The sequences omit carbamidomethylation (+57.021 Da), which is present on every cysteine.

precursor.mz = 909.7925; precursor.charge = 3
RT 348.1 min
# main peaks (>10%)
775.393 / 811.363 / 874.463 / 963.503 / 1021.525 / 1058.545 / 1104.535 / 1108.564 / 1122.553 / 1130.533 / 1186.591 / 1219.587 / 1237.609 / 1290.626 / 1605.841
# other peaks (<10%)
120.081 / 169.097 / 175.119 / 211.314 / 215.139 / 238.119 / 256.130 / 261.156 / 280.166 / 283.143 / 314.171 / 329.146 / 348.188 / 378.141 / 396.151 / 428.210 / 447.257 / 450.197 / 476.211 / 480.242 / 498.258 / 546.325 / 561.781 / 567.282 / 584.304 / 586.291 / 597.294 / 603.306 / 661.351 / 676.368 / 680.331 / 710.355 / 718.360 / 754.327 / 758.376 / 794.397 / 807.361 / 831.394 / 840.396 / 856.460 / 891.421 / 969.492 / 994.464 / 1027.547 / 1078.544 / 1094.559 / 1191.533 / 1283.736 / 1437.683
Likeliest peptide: KYEVM[+15.9949]SGPLTPASLESFVNDVVSGGK
P(correct): 99%
Monoisotopic mass: 2726.3473 Da; Precursor mass error: +3.1 ppm; Explained intensity: 77%; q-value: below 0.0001; Protein match: DnaJ domain-containing protein (BN1205_044750, V4ZD10); Taxon: Toxoplasma gondii; Measured neutral mass: 2726.356 Da; Order not fixed by the main ion series: K1-V4, M5-G7, P8-T10, S13-L14, G24-K26
Fragment annotation: {"b10+": 1122.553, "y10+": 1021.525, "y11+": 1108.564, "y12+": 1237.609, "y9+": 874.463, "y8+": 775.393, "y22++": 1104.535, "b12+": 1290.626, "b10-CH4SO+": 1058.545, "b7+": 811.363, "b11+": 1219.587, "a10+": 1094.559, "y4+": 348.188, "y9-H2O+": 856.460, "y5+": 447.257, "y7+": 661.351, "y6+": 546.325, "y8-NH3+": 758.376, "y16-H2O++": 794.397, "b10++": 561.781, "internal PAS-H2O": 238.119, "internal PASLE": 498.258, "y14-H2O++": 710.355, "internal PAS": 256.130, "b13-H2O++": 680.331, "internal VND": 329.146, "internal FVND": 476.211, "imm(F)": 120.081, "internal LT": 215.139, "internal DVV": 314.171, "internal PA": 169.097, "y3+": 261.156}

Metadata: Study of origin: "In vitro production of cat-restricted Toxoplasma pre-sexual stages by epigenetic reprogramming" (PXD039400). The study covers Homo sapiens and Toxoplasma gondii RH. The study tests whether the transcription factors AP2XII-1 and AP2XI-2 repress merozoite genes in Toxoplasma tachyzoites. Human fibroblasts were infected with an RH strain in which both factors carry auxin-inducible degrons. The cells were treated with indole-3-acetic acid for 24, 32 or 48 h or mock-treated, and whole-proteome changes were measured in three biological replicates per condition. The sample was digested using trypsin. MS instrument: Q Exactive HF.